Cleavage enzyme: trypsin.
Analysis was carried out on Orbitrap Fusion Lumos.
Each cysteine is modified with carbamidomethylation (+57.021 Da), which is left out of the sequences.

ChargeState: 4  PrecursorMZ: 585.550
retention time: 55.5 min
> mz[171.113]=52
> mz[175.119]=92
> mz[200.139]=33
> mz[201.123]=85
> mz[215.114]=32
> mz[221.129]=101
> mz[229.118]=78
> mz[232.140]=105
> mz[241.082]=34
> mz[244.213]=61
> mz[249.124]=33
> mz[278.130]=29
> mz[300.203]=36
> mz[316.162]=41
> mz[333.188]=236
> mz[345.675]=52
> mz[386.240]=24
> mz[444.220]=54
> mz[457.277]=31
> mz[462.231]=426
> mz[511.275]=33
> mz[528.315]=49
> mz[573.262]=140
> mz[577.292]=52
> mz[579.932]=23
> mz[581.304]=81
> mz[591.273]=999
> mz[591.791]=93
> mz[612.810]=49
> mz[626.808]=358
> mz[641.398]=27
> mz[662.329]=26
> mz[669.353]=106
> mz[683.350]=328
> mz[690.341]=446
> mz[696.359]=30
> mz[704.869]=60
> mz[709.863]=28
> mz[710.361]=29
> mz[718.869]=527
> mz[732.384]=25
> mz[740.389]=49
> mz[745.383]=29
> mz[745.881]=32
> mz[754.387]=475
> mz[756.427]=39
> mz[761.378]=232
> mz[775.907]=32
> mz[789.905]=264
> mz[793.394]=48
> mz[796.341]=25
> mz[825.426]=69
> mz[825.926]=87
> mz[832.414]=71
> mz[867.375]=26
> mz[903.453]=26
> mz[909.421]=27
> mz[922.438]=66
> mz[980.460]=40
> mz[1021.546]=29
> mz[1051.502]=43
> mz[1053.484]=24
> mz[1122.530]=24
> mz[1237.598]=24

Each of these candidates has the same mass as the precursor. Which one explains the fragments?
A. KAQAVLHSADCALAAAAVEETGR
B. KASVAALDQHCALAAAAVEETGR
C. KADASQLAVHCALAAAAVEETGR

Answer: B

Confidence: almost certain
Interpreted peaks: int VA (171.113), y_1 (175.119), b_2 (200.139), int LD-CO (201.123), y_2-NH3 (215.114), int LD (229.118), y_2 (232.140), y_3-NH3 (316.162), y_3 (333.188), y_6 2+ (345.675), b_4 (386.240), y_4-H2O (444.220), b_5 (457.277), y_4 (462.231), b_10 2+ (511.275), b_6 (528.315), y_5-H2O (573.262), y_5 (591.273), b_12 2+ (626.808), b_7 (641.398), b_13 2+ (683.350), y_6 (690.341), b_14-H2O 2+ (709.863), b_14-NH3 2+ (710.361), b_14 2+ (718.869), b_15-H2O 2+ (745.383), b_15-NH3 2+ (745.881), b_15 2+ (754.387), b_8 (756.427), y_7 (761.378), b_16 2+ (789.905), b_17 2+ (825.426), b_17 2+ iso1 (825.926), y_8 (832.414), y_9 (903.453), b_10 (1021.546)